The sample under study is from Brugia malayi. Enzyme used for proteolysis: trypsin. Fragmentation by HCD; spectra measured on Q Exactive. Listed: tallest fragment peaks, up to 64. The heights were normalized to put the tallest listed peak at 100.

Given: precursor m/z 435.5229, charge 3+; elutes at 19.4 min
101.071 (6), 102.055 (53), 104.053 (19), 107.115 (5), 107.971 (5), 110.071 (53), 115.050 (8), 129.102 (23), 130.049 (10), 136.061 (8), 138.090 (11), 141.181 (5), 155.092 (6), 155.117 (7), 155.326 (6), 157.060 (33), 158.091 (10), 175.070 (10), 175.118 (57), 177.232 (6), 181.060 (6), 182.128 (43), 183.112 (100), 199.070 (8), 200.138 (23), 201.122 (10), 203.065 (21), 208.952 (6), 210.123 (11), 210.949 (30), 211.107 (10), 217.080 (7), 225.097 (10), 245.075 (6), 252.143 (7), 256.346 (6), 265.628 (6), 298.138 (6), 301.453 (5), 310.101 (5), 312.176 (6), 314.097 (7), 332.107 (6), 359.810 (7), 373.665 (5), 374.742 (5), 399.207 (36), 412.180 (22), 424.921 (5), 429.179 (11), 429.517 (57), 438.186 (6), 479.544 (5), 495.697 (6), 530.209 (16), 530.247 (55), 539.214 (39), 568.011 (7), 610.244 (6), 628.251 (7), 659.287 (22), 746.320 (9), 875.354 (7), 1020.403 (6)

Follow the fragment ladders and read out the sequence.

Neutral precursor mass: 1303.547 Da, from m/z 435.5229 at charge 3+.

y series, reading in from the C-terminus, initial value water plus a proton (19.018):
y1 175.118: +156.100 = R
y2 312.176: +137.058 = H
y3 399.207: +87.031 = S
y4 530.247: +131.040 = M
y5 659.287: +129.040 = E
y6 746.320: +87.033 = S
y7 875.354: +129.034 = E
Delta mass, final y ion to intact peptide (MH+): 429.20 = unidentified residues

Result: [gap 429.20]ESEMSHR, incomplete where a mass is shown.

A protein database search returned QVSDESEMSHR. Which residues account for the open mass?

429.20: QVSD, 429.186 by calculation
Its calculated mass is 1303.546 Da, and the precursor gives 1303.547.

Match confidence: near certain, 99%
Interpreted peaks:
101.071	a(1)
102.055	imm. E
104.053	imm. M
110.071	imm. H
158.091	y(1)-NH3
175.070	internal SD-CO
175.118	y(1)
199.070	internal ES-H2O
200.138	a(2)
203.065	internal SD
210.123	b(2)-H2O
211.107	b(2)-NH3
217.080	internal ES
225.097	internal SH
245.075	internal DE
265.628	y(4)^2
298.138	b(3)-NH3
312.176	y(2)
314.097	internal SDE-H2O
332.107	internal SDE
359.810	y(9)^3
373.665	y(6)^2
399.207	y(3)
412.180	b(4)-H2O
429.179	y(7)-H2O^2
429.517	parent-H2O^3
438.186	y(7)^2
495.697	y(8)^2
530.209	y(9)-H2O^2
530.247	y(4)
539.214	y(9)^2
628.251	b(6)-H2O
659.287	y(5)
746.320	y(6)
875.354	y(7)